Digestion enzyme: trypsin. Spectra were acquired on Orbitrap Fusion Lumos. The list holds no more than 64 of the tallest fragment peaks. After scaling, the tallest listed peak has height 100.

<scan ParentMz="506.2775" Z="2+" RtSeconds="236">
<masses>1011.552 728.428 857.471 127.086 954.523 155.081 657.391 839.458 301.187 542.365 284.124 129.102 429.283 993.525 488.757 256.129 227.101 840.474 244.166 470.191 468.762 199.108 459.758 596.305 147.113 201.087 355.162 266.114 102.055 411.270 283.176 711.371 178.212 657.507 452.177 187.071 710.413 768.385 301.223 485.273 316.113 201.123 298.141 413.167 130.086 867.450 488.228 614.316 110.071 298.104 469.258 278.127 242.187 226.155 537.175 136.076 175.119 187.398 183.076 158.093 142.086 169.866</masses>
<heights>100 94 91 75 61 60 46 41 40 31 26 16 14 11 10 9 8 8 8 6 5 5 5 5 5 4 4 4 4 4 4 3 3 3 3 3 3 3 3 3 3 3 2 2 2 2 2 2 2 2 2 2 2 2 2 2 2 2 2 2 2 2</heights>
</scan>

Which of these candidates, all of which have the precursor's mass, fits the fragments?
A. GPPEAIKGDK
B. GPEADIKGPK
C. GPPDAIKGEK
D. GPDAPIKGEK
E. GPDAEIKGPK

Selected: B, GPEADIKGPK. Looking at matched b and y ions, we get 4 for A, 15 for B, 4 for C, 4 for D and 11 for E.

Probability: 99%
Marked peaks: y1+ (147.113), y2+ (244.166), y3+ (301.187), y4+ (429.283), y5+ (542.365), y6+ (657.391), y7+ (728.428), y8+ (857.471), y9+ (954.523), b2+ (155.081), b3+ (284.124), b4+ (355.162), b5+ (470.191), b7+ (711.371), b8+ (768.385), y1-H2O+ (129.102), y1-NH3+ (130.086), y2-H2O+ (226.155), y3-H2O+ (283.176), y4-H2O+ (411.270), y7-H2O+ (710.413), y8-H2O+ (839.458), y9-H2O++ (468.762), b3-H2O+ (266.114), b5-H2O+ (452.177), a2+ (127.086), a3+ (256.129), precursor+ (1011.552), internal EA-H2O (183.076), internal AD (187.071), internal PE-CO (199.108), internal EA (201.087), internal PE (227.101), internal IK (242.187), internal EAD-H2O (298.104), internal PEA (298.141), internal EAD (316.113), internal PEAD (413.167), immonium E (102.055)